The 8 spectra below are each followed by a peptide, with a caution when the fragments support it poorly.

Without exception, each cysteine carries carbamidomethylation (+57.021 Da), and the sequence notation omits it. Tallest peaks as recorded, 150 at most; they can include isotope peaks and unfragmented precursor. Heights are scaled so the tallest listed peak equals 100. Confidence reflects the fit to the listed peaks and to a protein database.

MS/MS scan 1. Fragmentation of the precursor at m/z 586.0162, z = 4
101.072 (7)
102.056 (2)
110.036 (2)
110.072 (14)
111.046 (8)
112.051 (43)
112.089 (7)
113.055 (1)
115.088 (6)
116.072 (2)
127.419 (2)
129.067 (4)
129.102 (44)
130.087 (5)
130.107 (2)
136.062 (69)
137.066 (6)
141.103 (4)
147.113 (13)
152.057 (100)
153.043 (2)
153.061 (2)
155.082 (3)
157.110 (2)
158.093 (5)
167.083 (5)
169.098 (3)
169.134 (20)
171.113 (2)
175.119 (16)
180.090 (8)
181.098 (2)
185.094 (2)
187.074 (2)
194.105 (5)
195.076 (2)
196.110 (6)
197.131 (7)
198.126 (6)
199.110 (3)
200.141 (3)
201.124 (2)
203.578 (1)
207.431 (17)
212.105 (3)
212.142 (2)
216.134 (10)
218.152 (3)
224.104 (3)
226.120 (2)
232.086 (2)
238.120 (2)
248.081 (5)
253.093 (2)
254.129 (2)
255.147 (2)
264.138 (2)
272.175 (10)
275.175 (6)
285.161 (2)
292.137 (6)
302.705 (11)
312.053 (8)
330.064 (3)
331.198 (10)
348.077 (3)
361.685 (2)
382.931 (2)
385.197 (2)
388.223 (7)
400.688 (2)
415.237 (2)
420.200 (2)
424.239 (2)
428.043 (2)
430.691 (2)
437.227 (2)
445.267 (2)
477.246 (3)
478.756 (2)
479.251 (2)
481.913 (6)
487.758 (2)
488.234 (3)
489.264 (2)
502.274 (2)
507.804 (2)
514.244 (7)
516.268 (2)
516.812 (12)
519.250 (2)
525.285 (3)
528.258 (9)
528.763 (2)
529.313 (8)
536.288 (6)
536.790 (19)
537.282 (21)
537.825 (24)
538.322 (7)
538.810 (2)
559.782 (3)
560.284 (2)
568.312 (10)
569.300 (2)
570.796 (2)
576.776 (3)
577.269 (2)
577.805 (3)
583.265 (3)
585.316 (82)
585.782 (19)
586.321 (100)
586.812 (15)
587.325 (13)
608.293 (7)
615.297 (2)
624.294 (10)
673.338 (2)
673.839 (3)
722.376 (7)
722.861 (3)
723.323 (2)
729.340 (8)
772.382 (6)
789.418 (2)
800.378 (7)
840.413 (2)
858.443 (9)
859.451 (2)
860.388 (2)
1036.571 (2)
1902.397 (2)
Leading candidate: NRNESQAPVESSDSRPTTS[Phospho]AK
Certainty: 25%
Could also be: NRNESQAPVESS[Phospho]DSRPTTSAK (25%); NRNESQAPVESSDSRPTT[Phospho]SAK (15%); NRNESQAPVESSDS[Phospho]RPTTSAK (10%)
Localization is not certain.
Peak assignments for the leading candidate:
129.102,y1-H2O
147.113,y1
624.294,y12-H3PO4^2
729.340,b6
388.223,y4-H3PO4
112.089,immonium R-NH3
722.376,y14-H3PO4^2
514.244,b4
101.072,immonium Q
800.378,b7
772.382,a7
292.137,b5-H2O^2
130.087,y1-NH3
200.141,y2-H2O
559.782,y11-H3PO4^2
583.265,b5-H2O
673.839,y13-H3PO4^2
218.152,y2
560.284,y11-H3PO4^2 M+1
102.056,immonium E
254.129,b2-NH3
415.237,y8-H3PO4^2
516.268,y10-H3PO4^2
400.688,b7^2
385.197,b3
130.107,y1-H2O M+1
489.264,y5-H3PO4
840.413,y7
201.124,y2-NH3

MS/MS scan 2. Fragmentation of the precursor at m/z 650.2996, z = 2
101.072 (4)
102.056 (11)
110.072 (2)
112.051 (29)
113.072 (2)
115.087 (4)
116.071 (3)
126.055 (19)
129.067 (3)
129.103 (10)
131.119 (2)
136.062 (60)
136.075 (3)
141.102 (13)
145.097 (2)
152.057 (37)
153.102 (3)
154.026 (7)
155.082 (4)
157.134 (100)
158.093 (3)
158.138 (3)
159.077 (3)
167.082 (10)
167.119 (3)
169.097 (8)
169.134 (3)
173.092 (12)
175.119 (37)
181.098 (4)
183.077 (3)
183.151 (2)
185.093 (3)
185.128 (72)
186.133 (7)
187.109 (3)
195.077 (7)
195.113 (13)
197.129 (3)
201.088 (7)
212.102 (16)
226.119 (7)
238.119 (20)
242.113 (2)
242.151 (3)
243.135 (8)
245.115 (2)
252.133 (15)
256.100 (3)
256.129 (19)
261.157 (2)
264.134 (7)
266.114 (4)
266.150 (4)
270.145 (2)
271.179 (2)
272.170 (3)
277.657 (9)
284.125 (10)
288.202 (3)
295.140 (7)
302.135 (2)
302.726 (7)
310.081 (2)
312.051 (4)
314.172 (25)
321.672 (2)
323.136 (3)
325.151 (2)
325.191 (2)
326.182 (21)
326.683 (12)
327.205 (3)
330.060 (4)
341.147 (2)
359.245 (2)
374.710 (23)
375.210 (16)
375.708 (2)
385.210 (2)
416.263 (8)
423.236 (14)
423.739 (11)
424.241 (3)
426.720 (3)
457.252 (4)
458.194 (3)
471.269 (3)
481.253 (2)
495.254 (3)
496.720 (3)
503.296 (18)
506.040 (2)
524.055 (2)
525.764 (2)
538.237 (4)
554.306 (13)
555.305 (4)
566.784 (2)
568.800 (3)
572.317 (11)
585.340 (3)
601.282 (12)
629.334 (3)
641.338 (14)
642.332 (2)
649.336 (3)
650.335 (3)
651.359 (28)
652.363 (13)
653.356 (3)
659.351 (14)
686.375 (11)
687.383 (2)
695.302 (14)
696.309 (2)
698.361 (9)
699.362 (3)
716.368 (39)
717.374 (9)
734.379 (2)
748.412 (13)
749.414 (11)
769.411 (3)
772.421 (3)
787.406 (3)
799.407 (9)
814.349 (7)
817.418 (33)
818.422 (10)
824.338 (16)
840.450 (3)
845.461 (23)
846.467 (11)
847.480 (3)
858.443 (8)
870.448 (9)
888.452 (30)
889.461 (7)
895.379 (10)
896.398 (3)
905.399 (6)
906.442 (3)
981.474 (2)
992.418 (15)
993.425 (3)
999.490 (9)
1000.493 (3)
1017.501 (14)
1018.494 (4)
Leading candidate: ALEATGSS[Phospho]SGAIR
Certainty: 80%
Could also be: ALEATGS[Phospho]SSGAIR (20%)
Localization is not certain.
Peak assignments for the leading candidate:
157.134,a2
185.128,b2
716.368,y8-H3PO4
175.119,y1
817.418,y9-H3PO4
888.452,y10-H3PO4
314.172,b3
503.296,y5
659.351,y7-H3PO4
1017.501,y11-H3PO4
572.317,y6-H3PO4
102.056,immonium E
818.422,y9-H3PO4 M+1
284.125,int. EAT-H2O
717.374,y8-H3PO4 M+1
416.263,y4
186.133,b2 M+1
814.349,y8
889.461,y10-H3PO4 M+1
167.119,b2-H2O
242.151,int. GAI
288.202,y2
158.138,a2 M+1
158.093,y1-NH3
458.194,y9^2
302.135,int. EAT
385.210,b4
359.245,y3
271.179,y2-NH3

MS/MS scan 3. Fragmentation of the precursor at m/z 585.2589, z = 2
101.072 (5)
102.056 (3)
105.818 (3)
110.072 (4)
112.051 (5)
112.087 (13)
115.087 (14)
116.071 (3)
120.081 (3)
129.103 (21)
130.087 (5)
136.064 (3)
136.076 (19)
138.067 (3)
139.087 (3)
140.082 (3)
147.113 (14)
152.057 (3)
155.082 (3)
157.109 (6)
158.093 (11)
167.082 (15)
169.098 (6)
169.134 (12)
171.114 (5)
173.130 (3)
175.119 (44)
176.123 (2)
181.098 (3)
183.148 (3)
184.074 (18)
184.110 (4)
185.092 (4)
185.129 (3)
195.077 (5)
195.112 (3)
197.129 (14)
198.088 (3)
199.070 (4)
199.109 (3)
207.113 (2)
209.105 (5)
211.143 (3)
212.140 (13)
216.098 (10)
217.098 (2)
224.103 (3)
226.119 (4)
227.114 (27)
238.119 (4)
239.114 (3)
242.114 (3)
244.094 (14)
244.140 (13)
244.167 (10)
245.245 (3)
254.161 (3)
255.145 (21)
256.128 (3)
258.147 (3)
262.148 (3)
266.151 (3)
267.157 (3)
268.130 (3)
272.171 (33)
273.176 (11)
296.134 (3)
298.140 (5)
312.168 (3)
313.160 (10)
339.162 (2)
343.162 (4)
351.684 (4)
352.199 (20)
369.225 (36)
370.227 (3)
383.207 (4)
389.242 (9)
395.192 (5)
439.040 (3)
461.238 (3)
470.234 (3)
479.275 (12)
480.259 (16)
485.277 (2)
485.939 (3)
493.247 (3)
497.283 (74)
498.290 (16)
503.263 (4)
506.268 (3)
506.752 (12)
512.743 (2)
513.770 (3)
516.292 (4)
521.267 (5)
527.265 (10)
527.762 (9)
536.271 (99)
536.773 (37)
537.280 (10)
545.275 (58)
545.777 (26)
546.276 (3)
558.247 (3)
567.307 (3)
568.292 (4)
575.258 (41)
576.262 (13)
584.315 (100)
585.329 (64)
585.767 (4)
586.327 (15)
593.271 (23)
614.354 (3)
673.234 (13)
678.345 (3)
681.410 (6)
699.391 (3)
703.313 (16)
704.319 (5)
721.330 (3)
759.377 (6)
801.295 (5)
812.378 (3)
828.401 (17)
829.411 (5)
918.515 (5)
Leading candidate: SRS[Phospho]FDQPPR
Certainty: 99%
Could also be: none in contention
Peak assignments:
536.271,parent-H3PO4^2
497.283,y4
175.119,y1
575.258,b5-H3PO4
536.773,parent-H3PO4^2 M+1
369.225,y3
272.171,y2
227.114,b2-NH3
255.145,y2-NH3
352.199,y3-NH3
828.401,y7-H3PO4
498.290,y4 M+1
703.313,b6-H3PO4
480.259,y4-NH3
244.094,int. DQ
244.140,b2
576.262,b5-H3PO4 M+1
673.234,b5
112.087,immonium R-NH3
479.275,y4-H2O
158.093,y1-NH3
273.176,y2 M+1
216.098,int. DQ-CO
313.160,b3-H3PO4
759.377,y6
157.109,y1-H2O
101.072,immonium Q
704.319,b6-H3PO4 M+1
801.295,b6
829.411,y7-H3PO4 M+1
226.119,int. QP
370.227,y3 M+1
195.112,int. PP
254.161,y2-H2O
120.081,immonium F
176.123,y1 M+1

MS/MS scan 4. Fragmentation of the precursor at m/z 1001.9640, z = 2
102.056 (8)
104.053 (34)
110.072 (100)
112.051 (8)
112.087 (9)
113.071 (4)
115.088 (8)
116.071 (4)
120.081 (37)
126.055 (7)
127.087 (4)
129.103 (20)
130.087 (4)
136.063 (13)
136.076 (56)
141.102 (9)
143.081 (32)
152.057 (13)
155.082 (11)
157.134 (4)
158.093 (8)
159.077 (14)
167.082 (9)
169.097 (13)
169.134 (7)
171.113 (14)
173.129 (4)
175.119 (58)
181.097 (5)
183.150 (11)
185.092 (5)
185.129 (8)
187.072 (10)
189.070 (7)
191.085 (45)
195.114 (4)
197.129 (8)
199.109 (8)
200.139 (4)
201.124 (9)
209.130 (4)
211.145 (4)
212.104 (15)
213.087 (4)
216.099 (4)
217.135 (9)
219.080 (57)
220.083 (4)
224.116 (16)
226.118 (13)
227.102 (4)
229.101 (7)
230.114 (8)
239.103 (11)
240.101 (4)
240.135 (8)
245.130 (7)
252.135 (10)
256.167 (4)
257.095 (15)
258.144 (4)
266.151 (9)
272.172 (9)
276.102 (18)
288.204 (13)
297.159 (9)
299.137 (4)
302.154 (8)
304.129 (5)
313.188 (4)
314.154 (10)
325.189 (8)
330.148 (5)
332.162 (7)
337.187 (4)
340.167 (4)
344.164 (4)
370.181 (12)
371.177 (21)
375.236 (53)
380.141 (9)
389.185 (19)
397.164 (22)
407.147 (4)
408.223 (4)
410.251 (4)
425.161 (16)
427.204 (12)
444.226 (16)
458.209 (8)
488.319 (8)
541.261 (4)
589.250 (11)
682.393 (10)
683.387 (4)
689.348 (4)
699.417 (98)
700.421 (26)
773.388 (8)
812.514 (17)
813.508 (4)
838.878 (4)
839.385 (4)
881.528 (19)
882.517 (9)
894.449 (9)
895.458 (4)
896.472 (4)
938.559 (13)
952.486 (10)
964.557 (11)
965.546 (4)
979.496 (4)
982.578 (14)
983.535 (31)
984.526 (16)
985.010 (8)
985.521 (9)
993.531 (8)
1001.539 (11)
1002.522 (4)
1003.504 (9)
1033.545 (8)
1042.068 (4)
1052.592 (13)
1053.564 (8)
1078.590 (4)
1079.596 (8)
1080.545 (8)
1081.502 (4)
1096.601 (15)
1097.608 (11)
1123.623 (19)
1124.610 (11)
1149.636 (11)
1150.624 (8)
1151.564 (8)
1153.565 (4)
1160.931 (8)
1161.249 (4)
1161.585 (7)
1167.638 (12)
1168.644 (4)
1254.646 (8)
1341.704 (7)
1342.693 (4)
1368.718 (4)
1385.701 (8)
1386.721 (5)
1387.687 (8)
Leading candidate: SMLGMSMANTS[Phospho]LPNISLR
Certainty: 90%
Could also be: SMLGMSMANT[Phospho]SLPNISLR (10%)
Localization is not certain.
Peak assignments for the leading candidate:
699.417,y6
175.119,y1
219.080,b2
375.236,y3
191.085,a2
104.053,immonium M
700.421,y6 M+1
371.177,b4-H2O
881.528,y8-H3PO4
389.185,b4
276.102,int. GMS
1096.601,y10-H3PO4
982.578,y9-H3PO4
288.204,y2
1167.638,y11-H3PO4
589.250,b6-H2O
1097.608,y10-H3PO4 M+1
682.393,y6-NH3
314.154,b3-H2O
112.087,immonium R-NH3
488.319,y4
1080.545,y9
302.154,int. MLG
158.093,y1-NH3
325.189,int. LPN
332.162,b3
1168.644,y11-H3PO4 M+1
220.083,b2 M+1
979.496,y8

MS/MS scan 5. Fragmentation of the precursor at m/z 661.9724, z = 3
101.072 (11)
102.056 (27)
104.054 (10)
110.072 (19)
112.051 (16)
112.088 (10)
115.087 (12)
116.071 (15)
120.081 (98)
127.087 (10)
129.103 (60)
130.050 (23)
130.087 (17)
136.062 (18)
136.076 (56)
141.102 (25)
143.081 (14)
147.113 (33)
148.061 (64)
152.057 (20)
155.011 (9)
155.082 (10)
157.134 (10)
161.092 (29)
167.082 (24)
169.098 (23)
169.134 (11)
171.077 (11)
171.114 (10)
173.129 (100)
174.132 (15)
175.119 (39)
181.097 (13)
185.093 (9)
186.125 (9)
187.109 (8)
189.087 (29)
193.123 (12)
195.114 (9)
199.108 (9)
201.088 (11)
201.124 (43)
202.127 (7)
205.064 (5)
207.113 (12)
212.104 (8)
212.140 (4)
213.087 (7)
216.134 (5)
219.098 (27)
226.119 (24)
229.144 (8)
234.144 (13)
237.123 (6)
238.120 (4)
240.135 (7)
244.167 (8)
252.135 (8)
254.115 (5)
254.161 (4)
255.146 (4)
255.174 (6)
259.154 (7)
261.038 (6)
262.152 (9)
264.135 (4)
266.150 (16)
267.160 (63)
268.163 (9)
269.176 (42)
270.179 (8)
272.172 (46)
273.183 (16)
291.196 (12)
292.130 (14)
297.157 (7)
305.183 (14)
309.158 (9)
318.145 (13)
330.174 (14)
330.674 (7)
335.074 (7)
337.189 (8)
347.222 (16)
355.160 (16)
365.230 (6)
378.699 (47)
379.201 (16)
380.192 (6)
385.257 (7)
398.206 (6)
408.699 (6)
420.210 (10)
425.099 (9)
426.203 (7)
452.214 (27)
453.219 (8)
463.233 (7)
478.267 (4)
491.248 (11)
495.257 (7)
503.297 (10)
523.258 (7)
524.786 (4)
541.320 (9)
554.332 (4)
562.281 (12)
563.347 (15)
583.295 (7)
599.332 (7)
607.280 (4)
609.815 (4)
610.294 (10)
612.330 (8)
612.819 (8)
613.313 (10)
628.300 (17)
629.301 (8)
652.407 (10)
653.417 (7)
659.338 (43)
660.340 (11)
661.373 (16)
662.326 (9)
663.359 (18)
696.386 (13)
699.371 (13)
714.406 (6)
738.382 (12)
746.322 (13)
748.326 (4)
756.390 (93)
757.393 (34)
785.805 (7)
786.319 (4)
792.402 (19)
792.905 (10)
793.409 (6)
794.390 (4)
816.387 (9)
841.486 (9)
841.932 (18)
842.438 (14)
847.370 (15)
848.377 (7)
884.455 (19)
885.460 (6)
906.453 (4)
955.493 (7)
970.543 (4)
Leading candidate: TSFGLGSTT[Phospho]PAGAPPAADASK
Certainty: 60%
Could also be: TSFGLGST[Phospho]TPAGAPPAADASK (20%); TSFGLGS[Phospho]TTPAGAPPAADASK (15%)
Localization is not certain.
Peak assignments for the leading candidate:
120.081,immonium F
756.390,y8
129.103,y1-H2O
378.699,y8^2
659.338,y7
757.393,y8 M+1
147.113,y1
189.087,b2
161.092,a2
452.214,int. PPAAD
226.119,int. PAG
884.455,y10
130.087,y1-NH3
379.201,y8^2 M+1
266.150,int. APP
355.160,int. PAAD
292.130,int. SFG
305.183,y3
330.174,y7^2
234.144,y2
318.145,b3-H2O
738.382,y8-H2O
562.281,y6
660.340,y7 M+1
491.248,y5
171.077,b2-H2O
420.210,y4
337.189,int. APPA
453.219,int. PPAAD M+1
297.157,int. PAGA
240.135,int. PAA
955.493,y11
426.203,int. PAADA
330.674,y7^2 M+1
237.123,y5-H2O^2
885.460,y10 M+1
216.134,y2-H2O

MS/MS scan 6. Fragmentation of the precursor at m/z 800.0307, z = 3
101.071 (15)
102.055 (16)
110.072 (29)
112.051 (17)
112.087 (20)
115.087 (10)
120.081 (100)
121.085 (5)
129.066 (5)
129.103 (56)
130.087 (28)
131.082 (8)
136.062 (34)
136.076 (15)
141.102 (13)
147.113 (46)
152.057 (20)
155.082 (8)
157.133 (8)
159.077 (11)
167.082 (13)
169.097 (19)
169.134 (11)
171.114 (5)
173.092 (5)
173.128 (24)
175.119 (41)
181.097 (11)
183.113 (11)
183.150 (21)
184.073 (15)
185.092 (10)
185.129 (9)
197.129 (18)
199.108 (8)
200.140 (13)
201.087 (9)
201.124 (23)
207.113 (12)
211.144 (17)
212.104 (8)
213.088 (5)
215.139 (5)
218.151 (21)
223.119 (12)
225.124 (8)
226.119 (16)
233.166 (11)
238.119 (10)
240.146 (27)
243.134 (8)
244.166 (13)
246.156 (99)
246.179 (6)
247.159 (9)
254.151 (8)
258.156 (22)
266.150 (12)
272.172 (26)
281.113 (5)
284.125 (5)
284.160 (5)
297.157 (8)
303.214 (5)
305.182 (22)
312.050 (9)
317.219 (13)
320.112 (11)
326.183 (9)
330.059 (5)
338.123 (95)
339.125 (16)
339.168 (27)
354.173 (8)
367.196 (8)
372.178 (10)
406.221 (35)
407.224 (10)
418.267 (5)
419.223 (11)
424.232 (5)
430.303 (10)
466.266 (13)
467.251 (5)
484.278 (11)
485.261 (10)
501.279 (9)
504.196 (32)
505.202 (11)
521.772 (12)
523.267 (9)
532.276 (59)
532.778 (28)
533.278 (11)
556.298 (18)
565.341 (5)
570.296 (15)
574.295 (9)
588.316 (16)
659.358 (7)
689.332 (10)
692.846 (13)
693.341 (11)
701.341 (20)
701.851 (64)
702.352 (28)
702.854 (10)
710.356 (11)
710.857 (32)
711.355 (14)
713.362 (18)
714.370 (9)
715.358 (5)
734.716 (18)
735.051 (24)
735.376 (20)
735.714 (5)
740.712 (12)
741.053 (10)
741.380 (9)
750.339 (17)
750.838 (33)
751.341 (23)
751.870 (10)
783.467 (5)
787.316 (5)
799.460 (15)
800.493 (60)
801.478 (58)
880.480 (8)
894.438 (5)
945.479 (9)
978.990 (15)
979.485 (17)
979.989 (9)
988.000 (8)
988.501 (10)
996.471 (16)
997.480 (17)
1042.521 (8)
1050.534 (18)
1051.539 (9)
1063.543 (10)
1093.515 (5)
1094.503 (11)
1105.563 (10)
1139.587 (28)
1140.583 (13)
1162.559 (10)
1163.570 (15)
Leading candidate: S[Phospho]FSSPRPPRS[Phospho]PPPTVTWDAR
Certainty: 35%
Could also be: S[Phospho]FSS[Phospho]PRPPRSPPPTVTWDAR (25%); SFSS[Phospho]PRPPRS[Phospho]PPPTVTWDAR (10%); S[Phospho]FS[Phospho]SPRPPRSPPPTVTWDAR (10%)
Localization is not certain.
Peak assignments for the leading candidate:
120.081,immonium F
246.156,y2
175.119,y1
1139.587,y10
112.087,immonium R-NH3
570.296,y10^2
1140.583,y10 M+1
521.772,y9^2
181.097,y3^2
247.159,y2 M+1
945.479,y8
121.085,immonium F M+1

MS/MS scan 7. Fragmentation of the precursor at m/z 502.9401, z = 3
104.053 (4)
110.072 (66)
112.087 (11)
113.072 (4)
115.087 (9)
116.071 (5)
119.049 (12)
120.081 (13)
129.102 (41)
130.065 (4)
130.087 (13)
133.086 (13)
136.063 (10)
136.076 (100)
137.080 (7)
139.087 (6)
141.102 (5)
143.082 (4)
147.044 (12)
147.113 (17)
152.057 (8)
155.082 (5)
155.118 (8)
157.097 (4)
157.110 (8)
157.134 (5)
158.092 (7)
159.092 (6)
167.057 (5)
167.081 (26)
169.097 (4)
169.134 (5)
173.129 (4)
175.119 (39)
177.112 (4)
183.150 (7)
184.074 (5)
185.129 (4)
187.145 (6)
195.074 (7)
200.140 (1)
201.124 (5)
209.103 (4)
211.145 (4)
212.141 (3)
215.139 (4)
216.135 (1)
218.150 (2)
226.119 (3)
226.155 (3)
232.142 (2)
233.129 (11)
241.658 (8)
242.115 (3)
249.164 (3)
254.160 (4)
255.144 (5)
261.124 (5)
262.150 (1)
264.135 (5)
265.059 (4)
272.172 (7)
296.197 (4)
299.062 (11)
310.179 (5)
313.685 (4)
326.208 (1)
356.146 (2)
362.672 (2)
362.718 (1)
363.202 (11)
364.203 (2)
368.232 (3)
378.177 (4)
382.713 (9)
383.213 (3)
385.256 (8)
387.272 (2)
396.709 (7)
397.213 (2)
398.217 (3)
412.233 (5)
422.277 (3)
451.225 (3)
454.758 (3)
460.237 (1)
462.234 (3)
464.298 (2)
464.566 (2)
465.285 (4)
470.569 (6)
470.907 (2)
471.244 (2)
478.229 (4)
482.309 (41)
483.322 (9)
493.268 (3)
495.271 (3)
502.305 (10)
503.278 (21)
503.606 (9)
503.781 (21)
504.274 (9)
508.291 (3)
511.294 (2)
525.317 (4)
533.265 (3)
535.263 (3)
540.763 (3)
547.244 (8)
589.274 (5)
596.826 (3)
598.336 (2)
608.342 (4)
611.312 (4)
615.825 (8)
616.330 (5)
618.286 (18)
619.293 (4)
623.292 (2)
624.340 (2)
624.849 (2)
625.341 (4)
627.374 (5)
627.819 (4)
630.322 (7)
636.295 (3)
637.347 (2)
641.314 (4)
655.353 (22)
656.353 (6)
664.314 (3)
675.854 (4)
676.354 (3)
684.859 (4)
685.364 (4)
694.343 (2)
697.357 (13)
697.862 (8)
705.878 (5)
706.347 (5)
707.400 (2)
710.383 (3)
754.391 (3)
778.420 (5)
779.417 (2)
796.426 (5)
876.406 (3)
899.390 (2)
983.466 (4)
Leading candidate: RVSSIT[Phospho]STIPPLR
Certainty: 55%
Could also be: RVSSITS[Phospho]TIPPLR (10%); RVSS[Phospho]ITSTIPPLR (10%); RVS[Phospho]SITSTIPPLR (5%)
Localization is not certain.
Peak assignments for the leading candidate:
482.309,y4
175.119,y1
120.081,b2-NH3^2
112.087,immonium R-NH3
385.256,y3
157.110,y1-H2O
241.658,y4^2
158.092,y1-NH3
412.233,b4-H2O
313.685,b6-H3PO4^2
525.317,b5-H2O
465.285,y4-NH3
675.854,y12^2
676.354,y12^2 M+1
368.232,y3-NH3
464.298,y4-H2O
362.672,b6^2

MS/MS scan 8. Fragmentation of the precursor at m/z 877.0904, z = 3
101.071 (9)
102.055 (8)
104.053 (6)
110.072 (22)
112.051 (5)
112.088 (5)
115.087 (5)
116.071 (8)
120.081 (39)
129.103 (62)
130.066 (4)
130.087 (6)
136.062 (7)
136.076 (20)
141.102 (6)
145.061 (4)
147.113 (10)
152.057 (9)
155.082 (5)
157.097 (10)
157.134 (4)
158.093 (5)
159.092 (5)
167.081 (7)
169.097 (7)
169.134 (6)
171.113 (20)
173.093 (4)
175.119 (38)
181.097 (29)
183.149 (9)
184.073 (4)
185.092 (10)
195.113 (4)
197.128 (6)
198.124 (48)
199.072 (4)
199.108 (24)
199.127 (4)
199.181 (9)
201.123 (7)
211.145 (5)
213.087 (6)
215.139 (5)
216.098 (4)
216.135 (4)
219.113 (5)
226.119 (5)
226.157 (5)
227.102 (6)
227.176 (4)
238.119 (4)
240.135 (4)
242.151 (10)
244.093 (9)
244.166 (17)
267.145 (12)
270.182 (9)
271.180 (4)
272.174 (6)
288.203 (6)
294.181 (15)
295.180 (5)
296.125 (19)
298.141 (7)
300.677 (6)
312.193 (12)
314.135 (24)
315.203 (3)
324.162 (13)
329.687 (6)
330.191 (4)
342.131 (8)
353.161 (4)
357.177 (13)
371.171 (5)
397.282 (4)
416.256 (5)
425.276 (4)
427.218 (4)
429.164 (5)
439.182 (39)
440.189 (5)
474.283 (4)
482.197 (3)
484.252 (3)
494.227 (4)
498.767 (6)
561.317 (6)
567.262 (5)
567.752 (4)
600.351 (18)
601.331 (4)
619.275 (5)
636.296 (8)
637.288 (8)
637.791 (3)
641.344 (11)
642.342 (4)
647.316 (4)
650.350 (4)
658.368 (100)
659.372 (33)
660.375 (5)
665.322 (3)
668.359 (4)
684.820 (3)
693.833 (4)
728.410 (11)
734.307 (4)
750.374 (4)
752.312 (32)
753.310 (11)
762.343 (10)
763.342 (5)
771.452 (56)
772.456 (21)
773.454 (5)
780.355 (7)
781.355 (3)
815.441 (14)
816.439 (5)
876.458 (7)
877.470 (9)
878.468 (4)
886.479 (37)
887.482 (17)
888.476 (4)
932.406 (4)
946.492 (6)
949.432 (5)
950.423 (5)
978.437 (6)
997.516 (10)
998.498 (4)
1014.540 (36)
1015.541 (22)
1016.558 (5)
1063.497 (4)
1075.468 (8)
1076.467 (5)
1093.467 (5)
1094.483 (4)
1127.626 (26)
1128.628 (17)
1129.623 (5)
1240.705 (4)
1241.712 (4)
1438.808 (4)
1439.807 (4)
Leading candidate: GSS[Phospho]KPPEDPTDPTLLQDIPSWLR
Certainty: 45%
Could also be: GS[Phospho]SKPPEDPTDPTLLQDIPSWLR (40%); GSSKPPEDPT[Phospho]DPTLLQDIPSWLR (10%)
Localization is not certain.
Peak assignments for the leading candidate:
658.368,y5
771.452,y6
439.182,int. PPED
175.119,y1
886.479,y7
1014.540,y8
659.372,y5 M+1
1127.626,y9
314.135,int. DPT
1015.541,y8 M+1
772.456,y6 M+1
296.125,int. DPT-H2O
887.482,y7 M+1
1128.628,y9 M+1
294.181,int. PTL-H2O
357.177,int. LQD
312.193,int. PTL
641.344,y5-NH3
997.516,y8-NH3
101.071,immonium Q
637.288,int. PPEDPT
102.055,immonium E
342.131,int. PED
780.355,b8-H3PO4
329.687,y5^2
288.203,y2
498.767,y8-H2O^2
561.317,y4
773.454,y6 M+2
440.189,int. PPED M+1
159.092,immonium W
158.093,y1-NH3
660.375,y5 M+2
371.171,int. PSW
429.164,int. DPTD
112.088,immonium R-NH3
1129.623,y9 M+2
1240.705,y10
668.359,int. PTLLQD
1439.807,y12 M+1
1438.808,y12
642.342,y5-NH3 M+1
998.498,y17^2
330.191,y5^2 M+1
353.161,int. PSW-H2O
427.218,int. DPTL
145.061,b2
425.276,int. PTLL
474.283,y3
1241.712,y10 M+1
271.180,y2-NH3
781.355,b8-H3PO4 M+1
665.322,b7-H3PO4

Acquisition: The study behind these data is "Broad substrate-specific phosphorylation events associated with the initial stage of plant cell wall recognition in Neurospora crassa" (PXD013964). The sample comes from Neurospora crassa. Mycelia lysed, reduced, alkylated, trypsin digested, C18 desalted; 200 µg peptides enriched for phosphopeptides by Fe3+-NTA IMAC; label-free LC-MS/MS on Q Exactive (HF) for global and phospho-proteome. Proteins were proteolysed with trypsin.